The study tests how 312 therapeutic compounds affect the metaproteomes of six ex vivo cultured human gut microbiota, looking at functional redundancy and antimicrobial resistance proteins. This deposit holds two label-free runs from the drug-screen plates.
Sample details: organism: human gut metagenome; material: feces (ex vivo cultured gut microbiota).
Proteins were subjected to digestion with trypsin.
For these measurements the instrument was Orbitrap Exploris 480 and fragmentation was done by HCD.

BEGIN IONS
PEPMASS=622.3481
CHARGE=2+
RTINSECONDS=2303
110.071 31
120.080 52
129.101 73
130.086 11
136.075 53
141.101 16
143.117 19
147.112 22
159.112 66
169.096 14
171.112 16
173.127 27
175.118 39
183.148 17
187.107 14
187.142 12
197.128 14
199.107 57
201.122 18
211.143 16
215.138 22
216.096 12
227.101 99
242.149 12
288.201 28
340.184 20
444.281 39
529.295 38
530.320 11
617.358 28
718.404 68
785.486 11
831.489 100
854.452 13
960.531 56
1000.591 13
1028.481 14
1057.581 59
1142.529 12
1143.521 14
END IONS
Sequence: SVPELTSLEIR
Confidence: very high, 99%
Elemental formula: C54H94N14O19 | Calculated mass: 1242.6820 Da | Share of listed intensity explained: 62% | Bond coverage: 7 of 10 | Precursor neutral mass: 1242.682 Da | Stretches of unproven order: S1-V2, S7-E9
Fragment ions:
- a(2), 159.11
- b(2)-H2O, 169.10
- int. SL-CO, 173.13
- y(1), 175.12
- b(2), 187.11
- int. LT-CO, 187.14
- int. VP, 197.13
- int. PE-CO, 199.11
- int. SL, 201.12
- int. LT, 215.14
- int. PE, 227.10
- y(2), 288.20
- int. PEL, 340.18
- y(9)++, 529.30
- y(5), 617.36
- y(6), 718.40
- y(7), 831.49
- y(8), 960.53
- y(9), 1057.58